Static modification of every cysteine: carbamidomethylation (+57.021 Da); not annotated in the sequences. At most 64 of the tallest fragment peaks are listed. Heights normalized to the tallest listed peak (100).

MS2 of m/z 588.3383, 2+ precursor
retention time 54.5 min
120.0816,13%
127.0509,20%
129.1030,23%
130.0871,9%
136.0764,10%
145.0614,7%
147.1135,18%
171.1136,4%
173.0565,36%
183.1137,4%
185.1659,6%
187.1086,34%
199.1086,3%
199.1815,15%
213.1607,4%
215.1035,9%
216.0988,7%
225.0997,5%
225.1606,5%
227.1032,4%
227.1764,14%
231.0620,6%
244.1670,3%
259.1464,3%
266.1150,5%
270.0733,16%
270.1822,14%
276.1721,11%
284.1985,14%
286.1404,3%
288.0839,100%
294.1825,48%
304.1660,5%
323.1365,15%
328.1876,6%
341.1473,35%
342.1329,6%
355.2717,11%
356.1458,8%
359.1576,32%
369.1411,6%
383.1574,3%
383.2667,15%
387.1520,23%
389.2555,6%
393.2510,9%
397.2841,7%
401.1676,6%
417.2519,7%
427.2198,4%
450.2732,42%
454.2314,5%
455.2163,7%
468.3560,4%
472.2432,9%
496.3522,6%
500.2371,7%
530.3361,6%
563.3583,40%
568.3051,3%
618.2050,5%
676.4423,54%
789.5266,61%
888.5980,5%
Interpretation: GDDVIIIGVFK
ID confidence: confident
Calculated mass: 1174.6598 Da
From protein: Protein disulfide-isomerase A4 (PDIA4, P13667)
Location: 303-313
Species: Homo sapiens
Measured neutral mass: 1174.662 Da
Order taken from the database: G1-D2
Fragment matches: b3 (288.0839), y7 (789.5266), y6 (676.4423), y2 (294.1825), y4 (450.2732), y5 (563.3583), b2 (173.0565), internal-DV-CO (187.1086), a4 (359.1576), y1-H2O (129.1030), b4 (387.1520), y1 (147.1135), b3-H2O (270.0733), internal-II-CO (199.1815), internal-IIGV (383.2667), internal-IIG (284.1985), internal-II (227.1764), internal-IGV (270.1822), F immonium (120.0816), y2-H2O (276.1721), internal-DV (215.1035), a5 (472.2432), y1-NH3 (130.0871), y3 (393.2510), internal-IGVF (417.2519), internal-IIIG (397.2841), b5 (500.2371), a2 (145.0614), internal-DVI (328.1876), b4-H2O (369.1411), internal-VI-CO (185.1659), internal-DD (231.0620), y8 (888.5980), internal-GVF (304.1660), internal-IG (171.1136), internal-VI (213.1607)

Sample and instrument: Organism: Homo sapiens. MS/MS fragmentation: HCD.